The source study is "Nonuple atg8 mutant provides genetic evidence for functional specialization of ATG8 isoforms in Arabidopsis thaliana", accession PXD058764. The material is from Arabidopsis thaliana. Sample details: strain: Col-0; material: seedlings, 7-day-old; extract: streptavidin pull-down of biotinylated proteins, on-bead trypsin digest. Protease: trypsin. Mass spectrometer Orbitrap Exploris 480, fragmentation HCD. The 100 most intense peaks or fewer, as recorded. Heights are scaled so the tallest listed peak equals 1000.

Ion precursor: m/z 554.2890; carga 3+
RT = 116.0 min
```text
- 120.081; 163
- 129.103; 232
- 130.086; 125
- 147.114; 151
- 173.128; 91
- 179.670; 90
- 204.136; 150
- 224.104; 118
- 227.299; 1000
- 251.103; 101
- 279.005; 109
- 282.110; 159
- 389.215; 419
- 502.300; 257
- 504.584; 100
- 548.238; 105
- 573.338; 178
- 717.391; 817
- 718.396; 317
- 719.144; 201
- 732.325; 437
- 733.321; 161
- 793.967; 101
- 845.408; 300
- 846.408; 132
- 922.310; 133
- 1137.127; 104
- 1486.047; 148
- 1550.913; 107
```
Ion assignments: 147.114: y1 +K, 204.136: y2 +G, 389.215: y4 +GQ, 502.300: y5 +I, 573.338: y6 +A, 717.391: y8 +GS, 732.325: b7, 845.408: b8 +L, 129.103: y1-H2O, 130.086: y1-NH3, 282.110: b3-H2O, 120.081: imm F, 718.396: y8 iso1, 733.321: b7 iso1, 846.408: b8 iso1
Best hit: DPSLFGDLVGSAIGQGK
Confidence in the match: 99%
Formula: C73H117N19O25
Precursor error: -1.0 ppm
Share of listed intensity explained: 61%
Backbone bonds with an ion: 8 of 16
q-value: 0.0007
Residues the ladder does not order: D1-D7, G10-S11, G14-Q15